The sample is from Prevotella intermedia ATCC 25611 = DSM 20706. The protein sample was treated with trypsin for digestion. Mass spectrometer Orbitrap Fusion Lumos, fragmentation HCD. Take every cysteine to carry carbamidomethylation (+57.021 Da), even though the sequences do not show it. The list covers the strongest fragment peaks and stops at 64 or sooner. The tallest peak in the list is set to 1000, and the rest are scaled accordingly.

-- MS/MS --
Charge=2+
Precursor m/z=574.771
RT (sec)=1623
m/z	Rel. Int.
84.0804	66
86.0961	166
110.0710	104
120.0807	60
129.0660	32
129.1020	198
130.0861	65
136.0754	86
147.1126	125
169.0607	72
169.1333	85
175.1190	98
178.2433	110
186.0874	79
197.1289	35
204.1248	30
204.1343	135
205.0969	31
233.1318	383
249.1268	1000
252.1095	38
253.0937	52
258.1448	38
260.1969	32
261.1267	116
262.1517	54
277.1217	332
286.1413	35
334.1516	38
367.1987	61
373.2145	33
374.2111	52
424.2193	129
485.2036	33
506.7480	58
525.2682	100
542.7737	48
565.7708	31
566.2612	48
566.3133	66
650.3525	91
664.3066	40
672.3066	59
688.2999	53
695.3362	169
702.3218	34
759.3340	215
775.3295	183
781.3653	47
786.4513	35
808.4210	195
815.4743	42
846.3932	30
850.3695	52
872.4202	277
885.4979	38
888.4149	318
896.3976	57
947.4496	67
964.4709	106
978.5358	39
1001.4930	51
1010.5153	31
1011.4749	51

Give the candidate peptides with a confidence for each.
M[Oxidation]ILSM[Dioxidation]TGYGK - 0.90

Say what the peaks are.
y1	147.1126
y2	204.1343
y3	367.1987
y4	424.2193
y5	525.2682
y6	688.2999
y7	775.3295
y8	888.4149
y9	1001.4930
b2	261.1267
b3	374.2111
y1-H2O	129.1020
y1-NH3	130.0861
b2-CH4SO	197.1289
a2	233.1318
precursor-CH4SO^2	542.7737
precursor-H2O^2	565.7708
precursor-NH3^2	566.2612
imm(K-NH3)	84.0804
imm(L/I)	86.0961
imm(Y)	136.0754

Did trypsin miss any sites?
Zero.

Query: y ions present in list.
y1, y2, y3, y4, y5, y6, y7, y8 and y9.

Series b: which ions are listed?
b2 and b3.

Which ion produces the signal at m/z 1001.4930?
The signal at m/z 1001.4930 corresponds to y9, namely the last 9 residues (ILSMTGYGK), charge 1+.